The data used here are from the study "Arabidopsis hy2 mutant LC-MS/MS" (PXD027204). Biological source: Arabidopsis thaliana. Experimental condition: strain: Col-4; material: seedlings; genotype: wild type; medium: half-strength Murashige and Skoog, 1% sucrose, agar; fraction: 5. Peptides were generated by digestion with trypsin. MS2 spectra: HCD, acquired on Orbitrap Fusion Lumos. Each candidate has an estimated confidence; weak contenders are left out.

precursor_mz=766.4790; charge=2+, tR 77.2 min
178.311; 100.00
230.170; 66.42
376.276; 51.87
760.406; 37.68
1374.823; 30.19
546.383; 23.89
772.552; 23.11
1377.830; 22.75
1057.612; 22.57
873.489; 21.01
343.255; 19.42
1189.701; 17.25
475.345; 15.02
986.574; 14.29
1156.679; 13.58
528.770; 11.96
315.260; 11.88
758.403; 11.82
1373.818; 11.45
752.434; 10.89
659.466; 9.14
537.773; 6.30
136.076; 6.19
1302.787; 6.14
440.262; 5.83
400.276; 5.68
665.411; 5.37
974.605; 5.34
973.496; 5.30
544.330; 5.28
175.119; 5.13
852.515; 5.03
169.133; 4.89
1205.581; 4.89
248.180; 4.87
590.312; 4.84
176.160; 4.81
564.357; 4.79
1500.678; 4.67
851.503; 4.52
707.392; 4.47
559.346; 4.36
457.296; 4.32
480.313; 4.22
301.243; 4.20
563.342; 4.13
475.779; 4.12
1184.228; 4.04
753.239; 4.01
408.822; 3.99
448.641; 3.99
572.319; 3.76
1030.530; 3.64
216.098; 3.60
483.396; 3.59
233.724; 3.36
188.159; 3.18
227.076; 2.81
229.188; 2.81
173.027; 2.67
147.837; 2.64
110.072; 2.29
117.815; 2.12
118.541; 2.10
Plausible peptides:
1) [TMT6plex]-IGGTSDLLAVK[TMT6plex]	99%
PTMs: a TMT 6/10/11-plex tag on the N-terminus and a TMT 6/10/11-plex tag on K11
Chemical formula: C63[13C]8H124N14[15N]2O20
Calculated mass: 1530.9387 Da
Intensity explained: 50%
Observed mass: 1530.943 Da
Peak annotations: {"internal-GGT": 216.098, "intact tag": 230.170, "a(1)": 315.260, "b(1)": 343.255, "y(1)": 376.276, "b(2)": 400.276, "b(3)": 457.296, "y(2)": 475.345, "y(3)": 546.383, "y(4)": 659.466, "b(6)": 760.406, "y(5)": 772.552, "b(7)": 873.489, "y(7)": 974.605, "b(8)": 986.574, "b(9)": 1057.612, "b(10)": 1156.679, "y(10)": 1189.701}